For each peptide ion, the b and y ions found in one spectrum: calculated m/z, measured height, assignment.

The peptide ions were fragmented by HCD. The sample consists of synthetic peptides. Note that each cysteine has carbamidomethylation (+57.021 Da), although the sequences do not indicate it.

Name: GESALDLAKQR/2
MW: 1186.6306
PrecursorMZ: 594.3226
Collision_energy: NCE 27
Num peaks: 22
175.119 8 y1
187.071 23 b2
274.103 16 b3
303.178 15 y2
345.140 21 b4
365.714 6 y6 2+
422.256 23 y7 2+
431.272 21 y3
457.775 27 y8 2+
501.291 100 y9 2+
502.310 39 y4
565.812 7 y10 2+
573.251 12 b6
615.394 43 y5
686.336 6 b7
730.421 78 y6
757.373 5 b8
843.505 43 y7
885.468 1 b9
914.542 12 y8
1001.574 21 y9
1013.526 4 b10

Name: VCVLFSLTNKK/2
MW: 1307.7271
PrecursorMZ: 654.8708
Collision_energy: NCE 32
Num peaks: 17
147.113 6 y1
260.106 100 b2
275.208 6 y2
359.175 45 b3
389.251 9 y3
472.259 6 b4
475.787 2 y8 2+
490.298 13 y4
525.321 3 y9 2+
603.382 8 y5
605.337 19 y10 2+
619.327 3 b5
690.414 32 y6
837.483 54 y7
950.567 51 y8
1049.635 43 y9
1209.666 4 y10

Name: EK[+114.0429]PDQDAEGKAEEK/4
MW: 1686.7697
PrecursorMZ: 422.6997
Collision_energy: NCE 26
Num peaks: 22
147.113 9 y1
186.598 3 b2 2+
276.155 17 y2
331.179 24 y6 2+
356.667 2 b5 2+
372.188 17 b2
395.701 15 y7 2+
405.198 3 y3
414.180 2 b6 2+
431.219 49 y8 2+
439.537 100 y12 3+
476.235 16 y4
488.733 81 y9 2+
520.250 4 y13 3+
552.762 14 y10 2+
584.267 8 b4
610.276 22 y11 2+
658.802 34 y12 2+
661.352 22 y6
790.394 10 y7
861.431 4 y8
976.458 3 y9

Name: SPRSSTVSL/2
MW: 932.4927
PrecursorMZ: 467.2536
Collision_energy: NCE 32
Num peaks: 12
132.102 53 y1
219.134 100 y2
308.656 2 b6 2+
341.193 4 b3
358.190 2 b7 2+
401.706 6 b8 2+
428.225 3 b4
515.257 5 b5
616.305 74 b6
715.373 84 b7
749.415 1 y7
802.405 35 b8

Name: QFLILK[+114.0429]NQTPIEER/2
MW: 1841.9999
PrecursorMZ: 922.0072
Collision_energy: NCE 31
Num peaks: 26
175.119 16 y1
276.134 53 b2
304.162 29 y2
389.218 84 b3
433.204 18 y3
486.287 6 b7 2+
502.302 25 b4
546.288 3 y4
614.818 10 y9 2+
615.386 3 b5
643.341 93 y5
671.360 13 y10 2+
727.902 7 y11 2+
744.389 43 y6
784.444 7 y12 2+
857.524 7 b6
857.978 1 y13 2+
872.447 26 y7
971.567 2 b7
986.490 100 y8
1099.626 2 b8
1200.674 3 b9
1228.628 67 y9
1341.712 69 y10
1454.796 25 y11
1567.880 10 y12

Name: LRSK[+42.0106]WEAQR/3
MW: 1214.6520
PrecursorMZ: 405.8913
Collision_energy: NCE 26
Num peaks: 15
175.119 24 y1
187.611 2 y3 2+
264.169 3 b4 2+
270.192 6 b2
303.178 14 y2
345.172 2 y5 2+
357.208 12 b5 2+
374.215 78 y3
421.730 9 b6 2+
503.257 86 y4
527.330 100 b4
551.791 23 y8 2+
689.337 27 y5
713.409 38 b5
842.452 8 b6

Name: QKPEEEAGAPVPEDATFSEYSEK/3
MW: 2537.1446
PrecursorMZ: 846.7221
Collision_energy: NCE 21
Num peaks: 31
363.187 2 y3
435.204 2 b8 2+
470.722 9 b9 2+
519.249 13 b10 2+
526.251 2 y4
568.783 23 b11 2+
617.309 1 b12 2+
655.293 2 y5
681.830 2 b13 2+
701.804 100 y12 2+
739.344 3 b14 2+
742.325 5 y6
774.862 3 b15 2+
799.865 21 y14 2+
812.378 2 b7
825.386 3 b16 2+
835.383 3 y15 2+
863.894 1 y16 2+
869.400 2 b8
889.394 5 y7
899.413 2 y17 2+
940.437 19 b9
942.437 2 b18 2+
990.441 5 y8
1061.479 3 y9
1136.558 28 b11
1141.503 2 y21 2+
1176.505 5 y10
1305.548 2 y11
1402.601 32 y12
1598.722 3 y14

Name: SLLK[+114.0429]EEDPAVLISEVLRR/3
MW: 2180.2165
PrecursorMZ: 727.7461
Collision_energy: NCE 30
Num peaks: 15
175.119 3 y1
201.123 22 b2
314.207 5 b3
556.345 8 b4
626.890 50 y11 2+
684.404 12 y12 2+
685.388 6 b5
748.925 35 y13 2+
813.446 100 y14 2+
814.430 34 b6
926.009 2 b16 2+
929.457 1 b7
934.515 57 y15 2+
985.615 1 y8
991.057 21 y16 2+

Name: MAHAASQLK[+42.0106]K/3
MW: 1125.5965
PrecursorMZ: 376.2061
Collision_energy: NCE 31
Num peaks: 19
147.113 25 y1
206.094 4 b4 2+
215.655 2 y3 2+
241.613 2 b5 2+
285.129 2 b6 2+
317.218 100 y2
340.144 55 b3
349.158 8 b7 2+
411.181 39 b4
430.302 58 y3
462.767 6 y8 2+
482.218 28 b5
498.285 3 y9 2+
558.361 7 y4
569.250 13 b6
645.393 9 y5
697.309 2 b7
716.430 8 y6
787.467 14 y7